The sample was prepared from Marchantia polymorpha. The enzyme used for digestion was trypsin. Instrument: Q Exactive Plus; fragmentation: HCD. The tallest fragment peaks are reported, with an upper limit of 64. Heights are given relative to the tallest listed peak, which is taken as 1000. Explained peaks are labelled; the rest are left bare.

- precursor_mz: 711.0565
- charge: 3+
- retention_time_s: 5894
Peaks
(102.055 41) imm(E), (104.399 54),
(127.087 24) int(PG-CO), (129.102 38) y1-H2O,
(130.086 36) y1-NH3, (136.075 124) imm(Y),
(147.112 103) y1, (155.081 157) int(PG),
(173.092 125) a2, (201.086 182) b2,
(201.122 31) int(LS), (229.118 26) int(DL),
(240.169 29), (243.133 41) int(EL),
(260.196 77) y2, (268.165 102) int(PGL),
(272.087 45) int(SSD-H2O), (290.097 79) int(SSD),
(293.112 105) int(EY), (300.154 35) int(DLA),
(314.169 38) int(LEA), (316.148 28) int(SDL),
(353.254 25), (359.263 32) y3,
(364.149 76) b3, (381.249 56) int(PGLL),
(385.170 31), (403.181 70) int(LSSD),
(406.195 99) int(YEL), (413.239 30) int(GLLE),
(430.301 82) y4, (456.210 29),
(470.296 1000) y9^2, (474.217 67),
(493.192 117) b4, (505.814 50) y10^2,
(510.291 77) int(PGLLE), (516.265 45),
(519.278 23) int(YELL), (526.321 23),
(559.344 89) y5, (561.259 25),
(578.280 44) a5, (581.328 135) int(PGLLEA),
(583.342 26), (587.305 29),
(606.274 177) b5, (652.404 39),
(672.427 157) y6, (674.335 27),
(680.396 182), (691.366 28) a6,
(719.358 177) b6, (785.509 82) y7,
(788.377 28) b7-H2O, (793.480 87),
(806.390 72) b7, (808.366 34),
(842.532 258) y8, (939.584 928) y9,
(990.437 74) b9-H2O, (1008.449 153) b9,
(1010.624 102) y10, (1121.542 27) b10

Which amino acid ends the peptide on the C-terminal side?
Lysine, written K.

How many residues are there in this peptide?
20 residues.

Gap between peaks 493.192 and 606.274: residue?
They sit 113.082 apart, and that matches leucine or isoleucine (L/I) (residue mass 113.084).

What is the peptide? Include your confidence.
AEYELLSSDLAPGLLEAVIK - 0.99